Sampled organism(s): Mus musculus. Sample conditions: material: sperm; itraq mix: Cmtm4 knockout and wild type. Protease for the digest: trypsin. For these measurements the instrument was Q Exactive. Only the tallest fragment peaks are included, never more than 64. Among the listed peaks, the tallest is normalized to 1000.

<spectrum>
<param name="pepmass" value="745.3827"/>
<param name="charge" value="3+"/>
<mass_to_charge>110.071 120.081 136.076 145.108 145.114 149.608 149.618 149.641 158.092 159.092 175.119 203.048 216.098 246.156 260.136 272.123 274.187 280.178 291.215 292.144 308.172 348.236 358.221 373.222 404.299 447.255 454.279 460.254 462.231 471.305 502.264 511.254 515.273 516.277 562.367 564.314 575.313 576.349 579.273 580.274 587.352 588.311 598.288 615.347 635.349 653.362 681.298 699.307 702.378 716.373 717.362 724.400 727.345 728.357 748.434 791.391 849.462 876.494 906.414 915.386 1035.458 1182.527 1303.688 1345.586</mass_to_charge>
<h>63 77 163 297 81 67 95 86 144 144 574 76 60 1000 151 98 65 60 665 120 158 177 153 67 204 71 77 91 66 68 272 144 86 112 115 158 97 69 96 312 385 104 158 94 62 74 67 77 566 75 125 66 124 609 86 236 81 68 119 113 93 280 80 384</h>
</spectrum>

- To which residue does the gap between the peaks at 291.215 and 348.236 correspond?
  Observed 57.021, residue mass 57.021, matched to glycine (G).

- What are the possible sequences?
  [iTRAQ4plex]-DSIQQQQNEAVWVSEGK[iTRAQ4plex]
Match confidence: secure
Other contenders: none in contention

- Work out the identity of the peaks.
  145.108 is intact tag, 159.092 is immonium W, 260.136 is b1, 274.187 is y1-NH3, 291.215 is y1, 348.236 is y2, 460.254 is b3, 564.314 is y4, 588.311 is b4, 716.373 is b5, 849.462 is y6

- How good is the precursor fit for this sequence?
  The calculated m/z is 745.3812, so the error is +2.0 ppm.

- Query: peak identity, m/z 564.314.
  Ion y4 is the peak at m/z 564.314: the last 4 residues (SEGK), charge 1+.